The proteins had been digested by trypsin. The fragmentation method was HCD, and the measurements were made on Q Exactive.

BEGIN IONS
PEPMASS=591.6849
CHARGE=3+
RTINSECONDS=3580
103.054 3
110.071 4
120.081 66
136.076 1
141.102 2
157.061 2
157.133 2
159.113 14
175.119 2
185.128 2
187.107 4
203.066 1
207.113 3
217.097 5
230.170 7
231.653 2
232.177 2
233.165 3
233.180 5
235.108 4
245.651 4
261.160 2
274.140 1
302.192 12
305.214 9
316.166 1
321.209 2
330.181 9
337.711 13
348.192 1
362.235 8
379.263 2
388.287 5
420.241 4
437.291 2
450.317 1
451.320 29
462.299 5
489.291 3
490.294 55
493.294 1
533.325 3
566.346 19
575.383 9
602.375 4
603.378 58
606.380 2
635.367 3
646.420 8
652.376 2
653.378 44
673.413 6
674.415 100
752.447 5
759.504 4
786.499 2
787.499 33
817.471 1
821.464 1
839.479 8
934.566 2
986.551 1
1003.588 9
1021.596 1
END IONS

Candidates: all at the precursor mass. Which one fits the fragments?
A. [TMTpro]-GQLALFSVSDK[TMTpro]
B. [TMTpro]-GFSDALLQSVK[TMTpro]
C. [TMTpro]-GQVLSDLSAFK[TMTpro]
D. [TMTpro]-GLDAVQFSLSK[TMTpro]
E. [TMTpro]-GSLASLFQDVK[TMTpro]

Final answer: A, [TMTpro]-GQLALFSVSDK[TMTpro]. Count the b and y ions that match: 14 for A, 2 for B, 3 for C, 2 for D and 2 for E.

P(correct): 0.99
Labelled peaks:
F immonium 120.081
internal LA-CO 157.133
internal SV-CO 159.113
internal LA 185.128
internal SV 187.107
internal SD 203.066
internal FS-CO 207.113
internal FS-H2O 217.097
internal LF-CO 233.165
internal FS 235.108
internal LF 261.160
internal SVS 274.140
whole tag 305.214
internal LFS-H2O 330.181
internal LFS 348.192
b1 362.235
y5 2+ 420.241
y1 451.320
a2 462.299
b2 490.294
y2 566.346
a3 575.383
b3 603.378
y3-H2O 635.367
a4 646.420
y3 653.378
b4 674.415
y4 752.447
a5 759.504
b5 787.499
y5-H2O 821.464
y5 839.479
b6 934.566
y6 986.551
b7-H2O 1003.588
b7 1021.596